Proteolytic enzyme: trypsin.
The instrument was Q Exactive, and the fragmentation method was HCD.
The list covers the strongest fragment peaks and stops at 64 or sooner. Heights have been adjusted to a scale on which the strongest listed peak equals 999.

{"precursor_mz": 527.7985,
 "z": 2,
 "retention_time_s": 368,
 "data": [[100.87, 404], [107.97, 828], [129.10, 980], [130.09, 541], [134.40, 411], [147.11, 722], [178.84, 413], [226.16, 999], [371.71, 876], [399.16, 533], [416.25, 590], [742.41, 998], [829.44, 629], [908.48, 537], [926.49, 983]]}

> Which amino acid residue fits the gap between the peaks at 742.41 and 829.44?
The two peaks differ by 87.03; this matches serine (S), residue mass 87.03.

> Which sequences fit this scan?
1. KPSPAASPATK: 0.99

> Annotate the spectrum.
129.10 [y1-H2O], 130.09 [y1-NH3], 147.11 [y1], 226.16 [b2], 371.71 [y8 2+], 416.25 [y4], 742.41 [y8], 829.44 [y9], 908.48 [b10], 926.49 [y10]

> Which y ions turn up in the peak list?
y1, y4, y8, y9 and y10.

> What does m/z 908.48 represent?
You are looking at b10 at m/z 908.48, which corresponds to the first 10 residues (KPSPAASPAT), charge 1+.